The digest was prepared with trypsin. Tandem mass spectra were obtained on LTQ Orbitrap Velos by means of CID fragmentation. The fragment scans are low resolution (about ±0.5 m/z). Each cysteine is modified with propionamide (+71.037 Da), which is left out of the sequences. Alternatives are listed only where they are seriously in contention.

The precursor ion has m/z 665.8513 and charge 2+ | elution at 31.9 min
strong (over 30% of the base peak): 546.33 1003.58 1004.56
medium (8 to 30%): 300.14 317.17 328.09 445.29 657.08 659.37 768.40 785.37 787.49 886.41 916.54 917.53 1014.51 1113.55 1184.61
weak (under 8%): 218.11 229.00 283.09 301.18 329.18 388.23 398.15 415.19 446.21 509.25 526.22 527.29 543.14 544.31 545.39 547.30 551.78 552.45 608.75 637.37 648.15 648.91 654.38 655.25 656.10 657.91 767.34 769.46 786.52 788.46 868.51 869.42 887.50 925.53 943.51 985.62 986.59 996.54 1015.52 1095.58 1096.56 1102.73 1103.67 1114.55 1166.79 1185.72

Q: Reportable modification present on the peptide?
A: None to report.

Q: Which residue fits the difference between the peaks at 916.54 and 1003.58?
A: The spacing of 87.04 matches serine (S), whose residue mass is 87.03.

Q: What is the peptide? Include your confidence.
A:
1. GGNVSEQITGAVAK - very high, 99%

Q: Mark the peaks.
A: 218.11 [y2]; 317.17 [y3]; 388.23 [y4]; 445.29 [y5]; 546.33 [y6]; 659.37 [y7]; 787.49 [y8]; 916.54 [y9]; 1003.58 [y10]; 1102.73 [y11]; 637.37 [y13++]; 229.00 [b3]; 328.09 [b4]; 415.19 [b5]; 544.31 [b6]; 785.37 [b8]; 886.41 [b9]; 943.51 [b10]; 1014.51 [b11]; 1113.55 [b12]; 1184.61 [b13]; 985.62 [y10-H2O]; 398.15 [b5-NH3]; 526.22 [b6-H2O]; 654.38 [b7-H2O]; 655.25 [b7-NH3]; 767.34 [b8-H2O]; 768.40 [b8-NH3]; 868.51 [b9-H2O]; 869.42 [b9-NH3]; 925.53 [b10-H2O]; 996.54 [b11-H2O]; 1095.58 [b12-H2O]; 1096.56 [b12-NH3]; 300.14 [a4]; 657.08 [p-H2O++]; 446.21 [y5 M+1]; 545.39 [b6 M+1]; 547.30 [y6 M+1]; 786.52 [b8 M+1]; 788.46 [y8 M+1]; 887.50 [b9 M+1]; 917.53 [y9 M+1]; 1004.56 [y10 M+1]; 1015.52 [b11 M+1]; 1103.67 [y11 M+1]; 1114.55 [b12 M+1]; 1185.72 [b13 M+1]

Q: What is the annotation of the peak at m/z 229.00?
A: m/z 229.00 is assigned as b3, that is, the first 3 residues (GGN), charge 1+.

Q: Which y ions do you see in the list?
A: y2, y3, y4, y5, y6, y7, y8, y9, y10, y11 and y13.